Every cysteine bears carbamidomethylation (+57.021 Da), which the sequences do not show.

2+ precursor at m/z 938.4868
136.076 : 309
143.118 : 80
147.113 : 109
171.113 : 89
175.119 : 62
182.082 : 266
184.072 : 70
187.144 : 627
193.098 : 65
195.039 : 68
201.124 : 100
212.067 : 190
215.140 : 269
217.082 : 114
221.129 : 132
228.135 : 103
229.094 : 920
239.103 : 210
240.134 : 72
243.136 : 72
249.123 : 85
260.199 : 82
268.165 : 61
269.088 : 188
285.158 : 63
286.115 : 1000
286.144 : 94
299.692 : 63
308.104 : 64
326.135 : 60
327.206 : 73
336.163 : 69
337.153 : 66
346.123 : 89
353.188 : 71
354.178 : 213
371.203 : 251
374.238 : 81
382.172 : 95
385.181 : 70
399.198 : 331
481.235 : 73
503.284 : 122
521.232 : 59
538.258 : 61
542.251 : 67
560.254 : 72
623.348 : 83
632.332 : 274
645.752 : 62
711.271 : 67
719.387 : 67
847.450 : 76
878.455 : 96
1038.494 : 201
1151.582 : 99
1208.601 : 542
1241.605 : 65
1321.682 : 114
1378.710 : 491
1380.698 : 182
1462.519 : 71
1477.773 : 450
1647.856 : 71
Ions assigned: 147.113 y1 +K, 260.199 y2 +L, 374.238 y3 +N, 503.284 y4 +E, 632.332 y5 +E, 878.455 y7 +FV, 1038.494 y8 +C, 1151.582 y9 +L, 1208.601 y10 +G, 1321.682 y11 +L, 1378.710 y12 +G, 1477.773 y13 +V, 229.094 b2 +NN, 286.115 b3 +G, 399.198 b4 +I, 212.067 b2-NH3, 269.088 b3-NH3, 382.172 b4-NH3, 481.235 b5-NH3, 538.258 b6-NH3, 371.203 a4, 143.118 int GI-CO, 171.113 int GI, 228.135 int NL, 285.158 int NGI, 308.104 int CF, 327.206 int GIVG
Leading candidate: NNGIVGLGLCFVEENLK - very strong, 99%
Modified residues: only the fixed ones
Chemical formula: C82H134N22O26S
Monoisotopic mass: 1874.9560 Da
Precursor error: +1.6 ppm
Share of listed intensity explained: 59%
Cleavages seen: 14 of 16
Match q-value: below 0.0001

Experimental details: The enzyme used for digestion was trypsin. Fragmentation method: HCD.